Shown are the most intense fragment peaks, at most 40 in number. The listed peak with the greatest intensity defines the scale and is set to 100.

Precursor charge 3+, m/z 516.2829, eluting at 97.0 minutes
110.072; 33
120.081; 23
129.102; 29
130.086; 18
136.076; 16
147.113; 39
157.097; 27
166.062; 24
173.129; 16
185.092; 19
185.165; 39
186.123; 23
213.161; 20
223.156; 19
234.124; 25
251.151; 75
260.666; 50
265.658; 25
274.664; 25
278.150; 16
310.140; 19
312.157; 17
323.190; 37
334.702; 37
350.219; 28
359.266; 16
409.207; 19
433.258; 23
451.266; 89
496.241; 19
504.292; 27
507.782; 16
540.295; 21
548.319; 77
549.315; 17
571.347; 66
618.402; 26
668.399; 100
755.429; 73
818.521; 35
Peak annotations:
m/z 147.113: y1 +K
m/z 359.266: y3 +VL
m/z 571.347: y5 +PD
m/z 668.399: y6 +P
m/z 334.702: y6^2
m/z 755.429: y7 +S
m/z 251.151: b2 +LH
m/z 350.219: b3 +V
m/z 451.266: b4 +T
m/z 548.319: b5 +P
m/z 274.664: b5^2
m/z 323.190: b6^2 +P
m/z 129.102: y1-H2O
m/z 130.086: y1-NH3
m/z 433.258: b4-H2O
m/z 265.658: b5-H2O^2
m/z 223.156: a2
m/z 157.097: SP-CO internal
m/z 185.092: SP internal
m/z 185.165: VL-CO internal
m/z 213.161: VL internal
m/z 310.140: PPD internal
m/z 312.157: PDV internal
m/z 409.207: PPDV internal
m/z 110.072: immonium H
Match: LHVTPPM(+15.99)SPPDVLK (secure)
Modifications: oxidation on M7; Theoretical neutral mass: 1545.8225 Da; Mass error: +2.8 ppm; Bond coverage: 10 of 13; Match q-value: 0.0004; Protein match: Sulfide:quinone oxidoreductase, mitochondrial (SQOR, Q9Y6N5); Protein's organism: Homo sapiens; Residues the ladder does not order: L1-H2, P10-D11, V12-L13

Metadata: The sample was prepared from Homo sapiens. Sample conditions: strain: MKN-45; material: cells; health: stomach cancer; fraction: fraction 7. Protein digestion was performed with trypsin. Spectra were acquired by HCD fragmentation; the instrument was Q Exactive.